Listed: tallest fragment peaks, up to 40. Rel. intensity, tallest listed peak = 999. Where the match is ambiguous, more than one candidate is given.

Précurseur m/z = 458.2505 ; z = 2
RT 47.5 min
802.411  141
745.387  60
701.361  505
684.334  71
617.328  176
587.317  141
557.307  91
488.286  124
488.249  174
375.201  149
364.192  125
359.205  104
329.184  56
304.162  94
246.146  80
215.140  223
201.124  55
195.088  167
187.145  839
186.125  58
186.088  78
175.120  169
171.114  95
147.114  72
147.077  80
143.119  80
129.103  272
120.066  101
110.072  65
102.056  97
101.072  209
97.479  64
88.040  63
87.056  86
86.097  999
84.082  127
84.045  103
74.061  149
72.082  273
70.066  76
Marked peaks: 175.120 y1 +R | 359.205 y3 +SP | 488.249 y4 +E | 587.317 y5 +V | 701.361 y6 +N | 215.140 b2 +TL | 329.184 b3 +N | 684.334 y6-NH3 | 74.061 a1 | 187.145 a2 | 70.066 imm. P | 72.082 imm. V | 84.045 imm. E-H2O | 86.097 imm. L/I | 87.056 imm. N | 102.056 imm. E
Peptide matches:
* TLNVESPR, 0.90
Monoisotopic mass: 914.4821 Da
Precursor error: +4.7 ppm
Bonds covered: 5 of 7
Neutral mass: 914.486 Da
Termini: one end was not made by the enzyme

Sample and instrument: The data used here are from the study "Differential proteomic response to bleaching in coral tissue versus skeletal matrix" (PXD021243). Sample details: organism: Montipora capitata; material: skeletal matrix; treatment: non-bleached. Protease: trypsin. MS2 spectra: HCD, acquired on Q Exactive.